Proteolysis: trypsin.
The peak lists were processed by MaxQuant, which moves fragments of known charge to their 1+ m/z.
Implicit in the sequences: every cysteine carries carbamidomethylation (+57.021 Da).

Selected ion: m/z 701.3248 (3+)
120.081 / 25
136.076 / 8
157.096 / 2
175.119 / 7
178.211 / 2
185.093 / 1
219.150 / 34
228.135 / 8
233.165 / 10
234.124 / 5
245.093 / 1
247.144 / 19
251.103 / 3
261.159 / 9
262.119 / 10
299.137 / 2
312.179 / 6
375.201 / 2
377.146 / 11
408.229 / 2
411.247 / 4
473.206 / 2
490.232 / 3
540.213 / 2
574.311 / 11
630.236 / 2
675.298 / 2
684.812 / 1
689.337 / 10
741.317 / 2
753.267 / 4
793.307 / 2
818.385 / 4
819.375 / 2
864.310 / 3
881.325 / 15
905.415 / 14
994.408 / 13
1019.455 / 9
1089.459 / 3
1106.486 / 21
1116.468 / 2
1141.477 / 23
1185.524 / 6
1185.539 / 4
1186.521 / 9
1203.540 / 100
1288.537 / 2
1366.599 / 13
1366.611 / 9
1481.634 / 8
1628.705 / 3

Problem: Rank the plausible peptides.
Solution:
  FVINFDYPSNSEDYVHR, probability 0.99

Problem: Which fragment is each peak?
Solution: {"175.119": "y1 +R", "312.179": "y2 +H", "411.247": "y3 +V", "574.311": "y4 +Y", "689.337": "y5 +D", "818.385": "y6 +E", "905.415": "y7 +S", "1019.455": "y8 +N", "1106.486": "y9 +S", "1203.540": "y10 +P", "1366.599": "y11 +Y", "1481.634": "y12 +D", "741.317": "y12^2", "1628.705": "y13 +F", "247.144": "b2 +FV", "1089.459": "y9-NH3", "1185.524": "y10-H2O", "1186.521": "y10-NH3", "675.298": "y11-NH3^2", "219.150": "a2", "157.096": "internal PS-CO", "185.093": "internal PS", "228.135": "internal IN", "234.124": "internal NF-CO", "262.119": "internal NF", "299.137": "internal PSN", "375.201": "internal INF", "377.146": "internal NFD", "490.232": "internal INFD", "540.213": "internal NFDY", "630.236": "internal PSNSED", "120.081": "imm. F", "136.076": "imm. Y"}

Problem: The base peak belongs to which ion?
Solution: That's y10 at m/z 1203.540, in other words the last 10 residues (PSNSEDYVHR), charge 1+.